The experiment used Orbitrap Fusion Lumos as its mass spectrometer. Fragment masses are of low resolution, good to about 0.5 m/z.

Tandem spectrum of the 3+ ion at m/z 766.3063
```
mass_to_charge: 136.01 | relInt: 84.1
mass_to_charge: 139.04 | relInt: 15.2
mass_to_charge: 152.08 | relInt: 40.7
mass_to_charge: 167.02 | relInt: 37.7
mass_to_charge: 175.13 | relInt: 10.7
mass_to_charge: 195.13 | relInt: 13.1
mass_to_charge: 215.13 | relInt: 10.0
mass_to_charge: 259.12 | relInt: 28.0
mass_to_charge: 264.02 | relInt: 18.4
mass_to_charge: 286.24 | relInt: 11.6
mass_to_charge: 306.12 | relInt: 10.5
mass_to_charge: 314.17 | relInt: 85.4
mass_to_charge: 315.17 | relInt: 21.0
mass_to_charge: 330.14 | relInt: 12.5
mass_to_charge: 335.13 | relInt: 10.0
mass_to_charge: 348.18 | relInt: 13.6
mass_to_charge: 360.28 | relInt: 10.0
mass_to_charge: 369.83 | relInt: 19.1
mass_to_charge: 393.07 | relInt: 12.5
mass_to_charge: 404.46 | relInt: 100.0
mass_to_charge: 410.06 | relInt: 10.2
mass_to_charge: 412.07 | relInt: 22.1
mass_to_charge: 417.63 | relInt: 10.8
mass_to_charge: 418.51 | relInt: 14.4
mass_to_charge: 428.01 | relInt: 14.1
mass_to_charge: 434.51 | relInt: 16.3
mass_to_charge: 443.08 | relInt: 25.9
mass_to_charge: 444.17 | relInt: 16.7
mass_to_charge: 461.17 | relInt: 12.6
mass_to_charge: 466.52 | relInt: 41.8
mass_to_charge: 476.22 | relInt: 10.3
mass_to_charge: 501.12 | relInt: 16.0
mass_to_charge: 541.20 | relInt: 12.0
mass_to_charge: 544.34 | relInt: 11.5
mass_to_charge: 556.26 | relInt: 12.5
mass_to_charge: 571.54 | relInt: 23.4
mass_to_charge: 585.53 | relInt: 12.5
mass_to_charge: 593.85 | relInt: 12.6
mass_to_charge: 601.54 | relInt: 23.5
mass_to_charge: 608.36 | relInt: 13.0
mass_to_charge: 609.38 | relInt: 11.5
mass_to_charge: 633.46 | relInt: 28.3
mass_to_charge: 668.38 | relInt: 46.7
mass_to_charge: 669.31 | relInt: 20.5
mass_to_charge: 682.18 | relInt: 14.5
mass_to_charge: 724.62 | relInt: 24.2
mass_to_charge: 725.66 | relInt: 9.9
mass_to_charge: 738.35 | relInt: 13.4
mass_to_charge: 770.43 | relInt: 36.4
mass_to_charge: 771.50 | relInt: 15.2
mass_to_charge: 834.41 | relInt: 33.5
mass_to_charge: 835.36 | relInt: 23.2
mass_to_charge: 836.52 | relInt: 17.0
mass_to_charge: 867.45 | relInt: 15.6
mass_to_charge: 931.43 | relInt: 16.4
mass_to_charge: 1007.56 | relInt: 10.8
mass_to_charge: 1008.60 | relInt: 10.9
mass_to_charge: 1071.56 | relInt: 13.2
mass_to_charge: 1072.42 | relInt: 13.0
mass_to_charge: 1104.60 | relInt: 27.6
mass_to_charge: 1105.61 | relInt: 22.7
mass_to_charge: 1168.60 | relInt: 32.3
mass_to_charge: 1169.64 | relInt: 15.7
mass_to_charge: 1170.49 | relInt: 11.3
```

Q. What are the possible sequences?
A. S[+79.9663]PFEIIS[+79.9663]PPAS[+79.9663]PPEM[+15.9949]TGQR
Conf.: 0.99

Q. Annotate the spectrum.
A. 175.13 (y1) | 152.08 (y2²⁺) | 360.28 (y3) | 461.17 (y4) | 608.36 (y5) | 834.41 (y7) | 931.43 (y8) | 466.52 (y8²⁺) | 585.53 (y10²⁺) | 682.18 (y12²⁺) | 412.07 (b3) | 541.20 (b4) | 286.24 (y2-NH3) | 1071.56 (y10-H3PO4) | 167.02 (b2-H3PO4) | 314.17 (b3-H3PO4) | 835.36 (y7 isotope)

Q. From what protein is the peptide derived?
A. Microtubule-associated protein 1A (Map1a, Q9QYR6), residues 1762 to 1780.